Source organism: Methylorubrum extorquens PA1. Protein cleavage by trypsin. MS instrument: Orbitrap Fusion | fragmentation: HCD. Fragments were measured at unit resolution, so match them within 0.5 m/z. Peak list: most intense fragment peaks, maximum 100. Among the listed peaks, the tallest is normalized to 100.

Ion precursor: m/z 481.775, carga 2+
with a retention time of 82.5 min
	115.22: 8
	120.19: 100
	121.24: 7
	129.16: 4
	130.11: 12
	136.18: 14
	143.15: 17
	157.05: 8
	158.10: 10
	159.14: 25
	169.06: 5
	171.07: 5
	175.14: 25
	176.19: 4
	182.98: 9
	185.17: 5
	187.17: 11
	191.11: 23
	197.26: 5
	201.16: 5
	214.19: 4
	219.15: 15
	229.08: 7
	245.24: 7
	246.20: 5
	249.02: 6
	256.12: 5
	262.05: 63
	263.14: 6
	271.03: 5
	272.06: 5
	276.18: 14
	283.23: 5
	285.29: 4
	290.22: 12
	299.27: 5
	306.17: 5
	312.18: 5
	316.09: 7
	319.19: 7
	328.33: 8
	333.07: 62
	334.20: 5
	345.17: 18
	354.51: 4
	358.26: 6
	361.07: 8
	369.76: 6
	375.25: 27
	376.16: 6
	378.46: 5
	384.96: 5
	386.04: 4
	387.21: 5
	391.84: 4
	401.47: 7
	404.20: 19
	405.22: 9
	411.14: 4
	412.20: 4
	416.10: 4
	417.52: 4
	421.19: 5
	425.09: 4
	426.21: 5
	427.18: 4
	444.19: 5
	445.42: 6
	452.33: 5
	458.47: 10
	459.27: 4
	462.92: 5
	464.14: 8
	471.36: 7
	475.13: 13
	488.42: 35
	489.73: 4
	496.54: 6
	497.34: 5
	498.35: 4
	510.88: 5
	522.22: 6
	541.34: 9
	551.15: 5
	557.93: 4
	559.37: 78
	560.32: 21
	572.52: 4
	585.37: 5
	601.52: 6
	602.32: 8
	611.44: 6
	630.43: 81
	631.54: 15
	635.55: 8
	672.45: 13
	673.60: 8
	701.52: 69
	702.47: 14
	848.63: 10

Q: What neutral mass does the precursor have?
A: 961.535 Da, the result of (m/z minus 1.00728) times 2.

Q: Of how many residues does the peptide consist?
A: 9 residues in total.

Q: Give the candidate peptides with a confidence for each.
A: [Carbamyl]-AFAAALVTR (0.85)

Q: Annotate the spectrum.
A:
  120.19 immonium F
  158.10 y1-NH3
  175.14 y1
  262.05 b2
  276.18 y2
  333.07 b3
  358.26 y3-NH3
  375.25 y3
  404.20 b4
  475.13 b5
  488.42 y4
  541.34 y5-H2O
  559.37 y5
  560.32 y5 isotope
  630.43 y6
  631.54 y6 isotope
  701.52 y7
  702.47 y7 isotope
  848.63 y8

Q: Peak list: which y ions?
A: y1, y2, y3, y4, y5, y6, y7 and y8.

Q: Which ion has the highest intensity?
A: m/z 120.19, ion immonium F, the immonium ion of phenylalanine.

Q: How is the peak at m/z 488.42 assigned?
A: The ion y4 accounts for m/z 488.42: the last 4 residues (LVTR), charge 1+.